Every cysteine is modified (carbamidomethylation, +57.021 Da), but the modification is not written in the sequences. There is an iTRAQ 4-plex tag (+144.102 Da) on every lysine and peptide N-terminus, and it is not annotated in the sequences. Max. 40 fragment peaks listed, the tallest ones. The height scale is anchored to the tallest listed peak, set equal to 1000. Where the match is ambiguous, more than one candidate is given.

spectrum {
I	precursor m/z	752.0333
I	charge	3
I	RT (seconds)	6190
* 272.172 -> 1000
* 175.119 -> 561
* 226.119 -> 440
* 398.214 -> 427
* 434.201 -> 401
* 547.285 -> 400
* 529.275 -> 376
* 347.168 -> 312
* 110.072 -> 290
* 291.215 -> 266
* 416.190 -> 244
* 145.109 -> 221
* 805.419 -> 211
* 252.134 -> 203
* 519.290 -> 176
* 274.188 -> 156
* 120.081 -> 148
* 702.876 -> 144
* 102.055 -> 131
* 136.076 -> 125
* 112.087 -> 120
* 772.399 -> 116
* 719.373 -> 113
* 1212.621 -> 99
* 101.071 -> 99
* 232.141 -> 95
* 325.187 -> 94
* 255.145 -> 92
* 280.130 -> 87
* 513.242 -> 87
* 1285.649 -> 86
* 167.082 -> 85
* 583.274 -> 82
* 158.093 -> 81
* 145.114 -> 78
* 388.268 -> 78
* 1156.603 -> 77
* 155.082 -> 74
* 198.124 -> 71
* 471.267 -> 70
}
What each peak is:
175.119 → y1
272.172 → y2
232.141 → b1
347.168 → b2
434.201 → b3
547.285 → b4
772.399 → b6
158.093 → y1-NH3
255.145 → y2-NH3
398.214 → y4-H3PO4
513.242 → y5-H3PO4
1156.603 → y9-H3PO4
1285.649 → y10-H3PO4
805.419 → y13-H3PO4++
416.190 → b3-H2O
529.275 → b4-H2O
519.290 → a4
719.373 → prec-H3PO4+++
198.124 → int PQ-CO
226.119 → int PQ
325.187 → int PQV
583.274 → int PQVEE
101.071 → Q immonium
102.055 → E immonium
112.087 → R-NH3 immonium
145.109 → tag ion
Proposed peptide: SDSLPQVEELEKDGS(ph)PR
Estimated confidence: 0.99
Formula: C86[13C]6H153N24[15N]2O37P; Calculated monoisotopic mass: 2253.0770 Da; Cleavages seen: 7 of 16; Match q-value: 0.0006; Source protein: Protein phosphatase Slingshot homolog 1 (Ssh1, Q76I79); Residues: 583-599; Taxon: Mus musculus; Residues the ladder does not order: P5-Q6, V7-S15

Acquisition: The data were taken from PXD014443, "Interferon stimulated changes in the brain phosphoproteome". The biological material was derived from Mus musculus. Experimental condition: material: primary astrocytes; extract: singly phosphorylated peptides; fraction: 2. Proteins were proteolysed with trypsin. The mass spectrometer used for acquisition was Q Exactive.